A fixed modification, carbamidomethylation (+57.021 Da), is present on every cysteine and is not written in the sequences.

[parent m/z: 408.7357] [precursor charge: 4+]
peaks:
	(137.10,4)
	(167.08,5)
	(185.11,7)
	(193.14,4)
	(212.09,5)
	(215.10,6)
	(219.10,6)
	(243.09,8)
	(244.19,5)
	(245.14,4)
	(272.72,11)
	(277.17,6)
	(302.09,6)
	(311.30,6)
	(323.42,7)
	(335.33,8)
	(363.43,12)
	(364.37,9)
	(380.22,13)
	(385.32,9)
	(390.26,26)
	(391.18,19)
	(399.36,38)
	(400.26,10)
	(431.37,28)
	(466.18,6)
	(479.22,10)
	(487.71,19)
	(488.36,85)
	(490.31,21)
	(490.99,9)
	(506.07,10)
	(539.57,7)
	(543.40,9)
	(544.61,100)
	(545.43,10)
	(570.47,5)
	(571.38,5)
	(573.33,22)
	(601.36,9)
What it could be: none found

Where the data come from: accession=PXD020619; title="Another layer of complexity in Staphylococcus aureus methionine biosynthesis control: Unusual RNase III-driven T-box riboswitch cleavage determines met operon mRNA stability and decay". Organism of origin: Staphylococcus aureus subsp. aureus str. Newman. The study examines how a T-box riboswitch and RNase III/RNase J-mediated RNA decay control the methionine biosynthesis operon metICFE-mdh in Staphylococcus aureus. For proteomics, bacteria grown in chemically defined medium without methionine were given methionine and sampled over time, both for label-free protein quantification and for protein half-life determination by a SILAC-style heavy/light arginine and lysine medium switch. The sample: strain: Newman; material: cells; medium: chemically defined medium without methionine; treatment: methionine addition after methionine deprivation; dose: 10 mM methionine. Digestion enzyme: trypsin. Fragments were measured at unit resolution, so match them within 0.5 m/z.